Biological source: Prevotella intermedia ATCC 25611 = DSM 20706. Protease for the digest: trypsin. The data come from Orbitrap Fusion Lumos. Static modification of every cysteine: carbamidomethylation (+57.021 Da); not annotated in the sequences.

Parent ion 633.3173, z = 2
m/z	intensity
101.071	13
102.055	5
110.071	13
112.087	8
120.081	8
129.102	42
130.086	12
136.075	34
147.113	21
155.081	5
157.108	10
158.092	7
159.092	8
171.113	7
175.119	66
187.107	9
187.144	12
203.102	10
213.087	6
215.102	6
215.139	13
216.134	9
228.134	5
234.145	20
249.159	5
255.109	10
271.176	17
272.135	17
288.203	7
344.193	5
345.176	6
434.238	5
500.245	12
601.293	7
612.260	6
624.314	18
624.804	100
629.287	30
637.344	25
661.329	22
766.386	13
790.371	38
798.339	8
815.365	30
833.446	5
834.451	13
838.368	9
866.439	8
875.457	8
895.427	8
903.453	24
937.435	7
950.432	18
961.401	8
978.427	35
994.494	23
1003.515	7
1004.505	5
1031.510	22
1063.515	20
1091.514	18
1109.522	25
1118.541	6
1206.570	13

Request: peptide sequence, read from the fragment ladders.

The precursor at m/z 633.3173 with charge 2+ has a neutral mass of 1264.620 Da.

Stepping through the y ions from the C-terminus, beginning from water plus a proton (19.018):
y1 175.119: +156.101 = R
y2 288.203: +113.084 = L/I
y4 637.344: +349.141 = possibly W + Y (order not shown)
y5 766.386: +129.042 = E
y6 895.427: +129.041 = E
y7 994.494: +99.067 = V
y8 1109.522: +115.028 = D
From: last y ion; to: whole peptide (MH+); difference: 156.11 = R

b ladder as read from the N-terminus, with a proton (1.007) as the base:
b2 272.135: +271.128 = possibly D + R (order not shown)
b4 500.245: +228.110 = possibly D + L/I, or E + V, or M + P (order not shown)
b5 629.287: +129.042 = E
b6 815.365: +186.078 = W
b7 978.427: +163.062 = Y
b8 1091.514: +113.087 = L/I
From the last b ion up to MH+ less water: 156.10 = R

matched_peptide = RDVEEWYIR; calculated_mass = 1264.620 Da. The mass differences alone cannot distinguish L from I.

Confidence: 0.99
Matched peaks: 102.055 (E immonium) | 112.087 (R-NH3 immonium) | 136.075 (Y immonium) | 157.108 (y1-H2O+) | 158.092 (y1-NH3+) | 159.092 (W immonium) | 175.119 (y1+) | 187.107 (int(DV-CO)) | 215.102 (int(DV)) | 255.109 (b2-NH3+) | 271.176 (y2-NH3+) | 272.135 (b2+) | 288.203 (y2+) | 434.238 (y3-NH3+) | 500.245 (b4+) | 601.293 (a5+) | 612.260 (b5-NH3+) | 624.314 (p-H2O++) | 624.804 (p-NH3++) | 629.287 (b5+) | 637.344 (y4+) | 766.386 (y5+) | 798.339 (b6-NH3+) | 815.365 (b6+) | 895.427 (y6+) | 950.432 (a7+) | 961.401 (b7-NH3+) | 978.427 (b7+) | 994.494 (y7+) | 1063.515 (a8+) | 1091.514 (b8+) | 1109.522 (y8+)
Looks chimeric with: RFELDELQSK, charge 2, m/z 632.83; its peaks: 147.113 (y1+) | 234.145 (y2+) | 661.329 (b5+) | 790.371 (b6+) | 903.453 (b7+) | 1031.510 (b8+) | 1118.541 (b9+)